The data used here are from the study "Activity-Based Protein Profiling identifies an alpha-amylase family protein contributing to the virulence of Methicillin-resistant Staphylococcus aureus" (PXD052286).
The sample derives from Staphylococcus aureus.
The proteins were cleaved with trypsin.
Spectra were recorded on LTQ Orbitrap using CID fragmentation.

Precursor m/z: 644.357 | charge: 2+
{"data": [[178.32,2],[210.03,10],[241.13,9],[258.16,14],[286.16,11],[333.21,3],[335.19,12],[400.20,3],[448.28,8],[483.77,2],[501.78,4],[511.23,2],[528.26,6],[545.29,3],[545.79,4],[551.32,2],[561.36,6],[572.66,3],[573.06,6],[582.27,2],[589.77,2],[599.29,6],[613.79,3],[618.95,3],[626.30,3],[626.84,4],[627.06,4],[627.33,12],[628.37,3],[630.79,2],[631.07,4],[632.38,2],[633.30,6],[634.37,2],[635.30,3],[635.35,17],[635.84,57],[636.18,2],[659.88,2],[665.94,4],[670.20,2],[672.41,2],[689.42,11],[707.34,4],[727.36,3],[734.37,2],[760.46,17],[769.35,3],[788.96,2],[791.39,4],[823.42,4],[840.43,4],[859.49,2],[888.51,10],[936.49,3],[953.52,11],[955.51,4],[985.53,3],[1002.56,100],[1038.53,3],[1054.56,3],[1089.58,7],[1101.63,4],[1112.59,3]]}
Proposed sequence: WVNQAQLLTSK
How sure: near certain, 99%
Could also be: -
Calculated mass: 1286.6983 Da; Bond coverage: 9 of 10; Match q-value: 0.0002; Measured neutral mass: 1286.699 Da; Stretches of unproven order: S10-K11
Labelled peaks: 258.16 a2; 286.16 b2; 335.19 y3; 400.20 b3; 448.28 y4; 501.78 y9^2+; 511.23 b4-17; 528.26 b4; 551.32 y10^2+; 561.36 y5; 582.27 b5-17; 599.29 b5; 635.35 p-18^2+; 635.84 p-17^2+; 689.42 y6; 727.36 b6; 760.46 y7; 840.43 b7; 888.51 y8; 936.49 b8-17; 953.52 b8; 985.53 y9-17; 1002.56 y9; 1054.56 b9; 1101.63 y10